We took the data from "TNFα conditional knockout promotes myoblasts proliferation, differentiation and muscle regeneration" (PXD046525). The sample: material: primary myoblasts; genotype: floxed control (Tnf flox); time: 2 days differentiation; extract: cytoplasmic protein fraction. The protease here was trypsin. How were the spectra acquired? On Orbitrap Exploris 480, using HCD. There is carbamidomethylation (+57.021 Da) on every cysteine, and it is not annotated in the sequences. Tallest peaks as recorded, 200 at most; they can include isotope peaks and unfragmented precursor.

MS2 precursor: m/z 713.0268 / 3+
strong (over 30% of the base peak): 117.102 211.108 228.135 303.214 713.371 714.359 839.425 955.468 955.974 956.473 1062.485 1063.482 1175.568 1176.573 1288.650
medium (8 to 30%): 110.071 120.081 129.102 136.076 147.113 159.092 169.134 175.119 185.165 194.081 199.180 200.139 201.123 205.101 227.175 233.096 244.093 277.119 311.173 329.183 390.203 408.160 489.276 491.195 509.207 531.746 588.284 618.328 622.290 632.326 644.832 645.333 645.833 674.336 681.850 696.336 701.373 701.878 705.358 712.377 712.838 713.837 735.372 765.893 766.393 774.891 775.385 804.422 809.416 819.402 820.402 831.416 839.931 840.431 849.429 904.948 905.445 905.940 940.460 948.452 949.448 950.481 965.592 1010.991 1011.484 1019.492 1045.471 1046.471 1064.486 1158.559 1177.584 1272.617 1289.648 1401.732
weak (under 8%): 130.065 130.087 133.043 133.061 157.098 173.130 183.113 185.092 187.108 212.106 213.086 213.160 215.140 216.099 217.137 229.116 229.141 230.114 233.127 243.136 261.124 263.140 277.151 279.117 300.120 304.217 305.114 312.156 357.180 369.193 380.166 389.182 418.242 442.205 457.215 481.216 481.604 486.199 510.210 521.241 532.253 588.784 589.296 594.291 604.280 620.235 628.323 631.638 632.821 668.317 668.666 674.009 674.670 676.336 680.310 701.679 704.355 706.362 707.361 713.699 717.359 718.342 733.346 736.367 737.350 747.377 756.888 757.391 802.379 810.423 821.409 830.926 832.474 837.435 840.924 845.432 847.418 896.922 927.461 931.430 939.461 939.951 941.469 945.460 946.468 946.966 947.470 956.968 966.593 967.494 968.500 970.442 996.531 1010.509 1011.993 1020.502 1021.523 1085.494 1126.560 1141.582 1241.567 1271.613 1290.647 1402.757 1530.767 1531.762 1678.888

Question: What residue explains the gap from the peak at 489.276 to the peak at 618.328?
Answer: Gap: 129.052 | Match: glutamate (E) | Residue mass: 129.043

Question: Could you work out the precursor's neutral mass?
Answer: 2136.059 Da, from (m/z − 1.00728) × 3.

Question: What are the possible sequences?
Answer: VQTMFEILLNENSEADKR, firm

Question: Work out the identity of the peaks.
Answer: b2 (228.135) | y9 (1062.485) | y16^2 isotope (955.974) | y16^2 (955.468) | y10 (1175.568) | y11 (1288.650) | y16^2 2nd isotope (956.473) | y14^2 (839.425) | y2 (303.214) | b2-17 (211.108) | y9 isotope (1063.482) | y10 isotope (1176.573) | imm F (120.081) | y14^2 isotope (839.931) | y8 (948.452) | y7 (819.402) | y12^2 (701.373) | y11 isotope (1289.648) | b3 (329.183) | int FE (277.119) | y13^2 (765.893) | y15^2 isotope (905.445) | int TMFE (509.207) | y17-17^2 isotope (1011.484) | y11^2 (644.832) | y6 (705.358) | y10^2 (588.284) | y1 (175.119) | y12^2 isotope (701.878) | y8 isotope (949.448) | y10-17 (1158.559) | y13^2 isotope (766.393) | int FEI (390.203) | y9-17 (1045.471) | y11^2 isotope (645.333) | int TM (233.096) | y14^2 2nd isotope (840.431) | y9^2 (531.746) | y7 isotope (820.402) | b7-18 (831.416) | y15^2 (904.948) | int TM-28 (205.101) | y10 2nd isotope (1177.584) | a2 (200.139) | y17-17^2 (1010.991) | y12 (1401.732) | y9 2nd isotope (1064.486) | b3-18 (311.173) | int MFE (408.160) | y4 (489.276) | int IL (227.175) | int IL-28 (199.180) | int NE (244.093) | y15^2 2nd isotope (905.940) | y11-17 isotope (1272.617) | y9-17 isotope (1046.471) | y17^2 (1019.492) | y11^2 2nd isotope (645.833) | b7 (849.429) | y5 (618.328) | precursor-17^3 (707.361) | y16-18^2 (946.468) | y10^2 isotope (588.784) | y16-18^2 2nd isotope (947.470) | y16^2 3rd isotope (956.968) | y16-18^2 isotope (946.966) | y7 2nd isotope (821.409) | int TMF (380.166) | int TMFE isotope (510.210) | b8-17 (945.460) | y17-17^2 2nd isotope (1011.993) | y13-18^2 (756.888) | y13 (1530.767) | y2 isotope (304.217) | int QT (230.114) | y11-17 (1271.613) | int MF (279.117) | y11 2nd isotope (1290.647) | y3 (418.242) | y13-18^2 isotope (757.391) | b3-17 (312.156) | int EI-28 (215.140) | y17-18^2 (1010.509) | y8-17 (931.430) | y14-17^2 (830.926) | y13 isotope (1531.762) | y6 isotope (706.362) | int QT-18 (212.106) | int MFEI (521.241) | y7-17 (802.379) | int NE-28 (216.099) | int LNE (357.180) | int EI (243.136) | b4-18 (442.205)

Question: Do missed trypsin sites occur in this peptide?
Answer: 1 altogether: after K17.

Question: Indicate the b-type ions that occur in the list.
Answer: b2, b3 and b7.